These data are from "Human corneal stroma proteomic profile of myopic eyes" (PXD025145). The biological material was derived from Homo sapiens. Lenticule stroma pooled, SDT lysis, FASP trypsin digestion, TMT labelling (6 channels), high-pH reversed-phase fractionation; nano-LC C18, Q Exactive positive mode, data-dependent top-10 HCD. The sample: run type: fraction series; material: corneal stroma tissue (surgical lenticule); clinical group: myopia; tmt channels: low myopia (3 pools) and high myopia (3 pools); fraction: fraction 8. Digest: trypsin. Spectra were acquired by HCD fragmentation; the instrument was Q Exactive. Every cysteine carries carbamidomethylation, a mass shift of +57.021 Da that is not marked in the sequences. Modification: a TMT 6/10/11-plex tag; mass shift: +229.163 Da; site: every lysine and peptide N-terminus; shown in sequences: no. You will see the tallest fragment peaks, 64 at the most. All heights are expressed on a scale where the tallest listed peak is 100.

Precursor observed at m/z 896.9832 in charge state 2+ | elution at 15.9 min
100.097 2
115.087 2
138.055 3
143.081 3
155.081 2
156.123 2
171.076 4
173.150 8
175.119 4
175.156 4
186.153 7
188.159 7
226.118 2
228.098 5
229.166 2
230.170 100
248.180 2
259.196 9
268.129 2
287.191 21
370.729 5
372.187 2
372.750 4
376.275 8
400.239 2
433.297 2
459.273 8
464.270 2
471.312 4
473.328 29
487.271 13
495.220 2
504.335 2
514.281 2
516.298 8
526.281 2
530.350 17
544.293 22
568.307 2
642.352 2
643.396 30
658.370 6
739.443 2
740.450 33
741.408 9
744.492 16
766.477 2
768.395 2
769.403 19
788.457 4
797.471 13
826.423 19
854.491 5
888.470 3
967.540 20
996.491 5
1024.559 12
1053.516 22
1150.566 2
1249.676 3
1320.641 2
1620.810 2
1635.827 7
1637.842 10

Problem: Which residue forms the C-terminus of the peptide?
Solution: K, that is, lysine.

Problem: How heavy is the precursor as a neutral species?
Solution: 1791.952 Da, the result of (m/z minus 1.00728) times 2.

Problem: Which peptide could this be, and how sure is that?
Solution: {"GP(ox)SGPQGP(ox)GGPP(ox)GPK": "90%"}

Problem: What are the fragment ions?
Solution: 143.081 [int(GP(ox)-CO)], 155.081 [int(GP)], 171.076 [int(GP(ox))], 226.118 [int(PQ)], 228.098 [int(GP(ox)G)], 230.170 [tag ion], 259.196 [a1], 268.129 [int(GPP(ox))], 287.191 [b1], 376.275 [y1], 400.239 [b2], 459.273 [a3], 473.328 [y2], 487.271 [b3], 495.220 [int(P(ox)GGPP(ox)G)], 516.298 [a4], 526.281 [b4-H2O], 530.350 [y3], 544.293 [b4], 643.396 [y4], 740.450 [y5], 741.408 [a6], 769.403 [b6], 797.471 [y6], 826.423 [b7], 854.491 [y7], 888.470 [precursor-NH3 2+], 967.540 [y8], 996.491 [b9], 1024.559 [y9], 1053.516 [b10], 1150.566 [b11], 1249.676 [y11], 1320.641 [b13]

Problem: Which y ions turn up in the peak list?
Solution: y1, y2, y3, y4, y5, y6, y7, y8, y9 and y11.

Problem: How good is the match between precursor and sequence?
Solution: Theory gives m/z 896.9833; the error is then -0.1 ppm.

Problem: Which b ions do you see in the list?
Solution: b1, b2, b3, b4, b6, b7, b9, b10, b11 and b13.

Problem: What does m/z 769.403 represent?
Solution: Ion: b6. m/z: 769.403. Corresponds to the first 6 residues (GPSGPQ), charge 1+.